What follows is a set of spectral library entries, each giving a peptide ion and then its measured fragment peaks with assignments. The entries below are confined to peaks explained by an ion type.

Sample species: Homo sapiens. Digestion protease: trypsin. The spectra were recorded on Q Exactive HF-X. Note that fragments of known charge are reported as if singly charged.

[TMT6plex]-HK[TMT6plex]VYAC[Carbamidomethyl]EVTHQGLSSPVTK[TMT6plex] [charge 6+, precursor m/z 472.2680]
102.055 9 E immonium
110.071 53 H immonium
136.076 14 Y immonium
230.170 54 tag ion
376.276 100 y1
477.324 64 y2
724.487 18 b2
795.561 11 a3
823.556 25 b3
986.623 23 b4
1057.662 30 b5
1346.729 25 b7
1445.800 14 b8
1528.838 14 b9-H2O
1546.847 18 b9
1683.907 9 b10
1811.964 18 b11
1868.986 36 b12
2051.091 22 b14-H2O
P(correct): 99%